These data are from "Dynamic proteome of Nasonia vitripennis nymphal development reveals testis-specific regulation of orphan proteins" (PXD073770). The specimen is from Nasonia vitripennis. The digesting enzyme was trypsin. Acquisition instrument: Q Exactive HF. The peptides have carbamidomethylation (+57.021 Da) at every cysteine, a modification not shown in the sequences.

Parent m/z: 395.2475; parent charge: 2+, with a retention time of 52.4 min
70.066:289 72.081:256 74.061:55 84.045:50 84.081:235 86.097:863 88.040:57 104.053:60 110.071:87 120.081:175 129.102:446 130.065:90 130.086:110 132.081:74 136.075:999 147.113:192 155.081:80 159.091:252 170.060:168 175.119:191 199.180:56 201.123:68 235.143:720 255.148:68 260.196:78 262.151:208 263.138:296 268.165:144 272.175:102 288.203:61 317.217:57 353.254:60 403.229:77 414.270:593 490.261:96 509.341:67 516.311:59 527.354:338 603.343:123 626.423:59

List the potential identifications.
YVIPGIK
Est. probability: 0.99
Alternatives: none

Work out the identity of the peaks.
  147.113 y1
  260.196 y2
  317.217 y3
  414.270 y4
  527.354 y5
  626.423 y6
  263.138 b2
  129.102 y1-H2O
  130.086 y1-NH3
  235.143 a2
  155.081 internal PG
  268.165 internal IPG
  70.066 immonium P
  72.081 immonium V
  84.081 immonium K-NH3
  86.097 immonium L/I
  136.075 immonium Y

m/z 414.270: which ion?
m/z 414.270 is labelled y4, which refers to the last 4 residues (PGIK), charge 1+.

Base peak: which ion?
m/z 136.075 is due to immonium Y, that is, the immonium ion of tyrosine.